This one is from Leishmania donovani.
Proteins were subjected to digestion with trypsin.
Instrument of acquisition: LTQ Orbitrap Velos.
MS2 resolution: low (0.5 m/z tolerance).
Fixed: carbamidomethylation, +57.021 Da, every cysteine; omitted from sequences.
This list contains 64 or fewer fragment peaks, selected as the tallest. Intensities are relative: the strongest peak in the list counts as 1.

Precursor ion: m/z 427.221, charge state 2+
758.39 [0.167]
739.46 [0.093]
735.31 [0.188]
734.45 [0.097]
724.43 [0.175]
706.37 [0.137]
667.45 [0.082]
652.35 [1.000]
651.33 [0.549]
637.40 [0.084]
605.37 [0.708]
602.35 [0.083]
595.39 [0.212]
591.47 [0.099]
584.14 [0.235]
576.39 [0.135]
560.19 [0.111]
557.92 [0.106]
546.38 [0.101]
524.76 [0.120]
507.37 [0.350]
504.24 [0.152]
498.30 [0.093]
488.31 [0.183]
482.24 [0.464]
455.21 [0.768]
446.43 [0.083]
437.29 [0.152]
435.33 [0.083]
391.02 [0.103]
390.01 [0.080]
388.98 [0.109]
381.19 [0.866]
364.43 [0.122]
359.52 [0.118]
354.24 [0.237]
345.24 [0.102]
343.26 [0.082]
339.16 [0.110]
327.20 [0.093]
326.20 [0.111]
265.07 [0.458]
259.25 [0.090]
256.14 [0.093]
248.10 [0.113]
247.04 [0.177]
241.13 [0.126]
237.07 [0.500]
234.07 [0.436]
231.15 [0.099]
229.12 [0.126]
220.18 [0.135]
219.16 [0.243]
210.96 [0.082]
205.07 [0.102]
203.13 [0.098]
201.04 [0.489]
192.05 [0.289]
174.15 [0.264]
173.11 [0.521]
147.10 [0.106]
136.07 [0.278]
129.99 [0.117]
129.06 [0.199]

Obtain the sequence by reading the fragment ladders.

With m/z 427.221 and charge 2+, the precursor has a neutral mass of 852.427 Da.

y series, read from the C-terminus, beginning at water plus a proton (19.018):
y1 147.10: +128.08 = K/Q
y2 234.07: +86.97 = S
y3 381.19: +147.12 = F
y4 482.24: +101.05 = T
y5 595.39: +113.15 = L/I
y6 724.43: +129.04 = E
Subtract the last y ion from the whole peptide (MH+): 129.00 = E

For the matched peptide, EELTFSK, the calculated mass is 852.423 Da. Telling L from I or K from Q takes more than these masses.

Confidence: very strong, 99%
Fragment assignments: 147.10 y1, 234.07 y2, 381.19 y3, 482.24 y4, 595.39 y5, 724.43 y6, 259.25 b2, 129.06 y1-H2O, 241.13 b2-H2O, 354.24 b3-H2O, 455.21 b4-H2O, 602.35 b5-H2O, 231.15 a2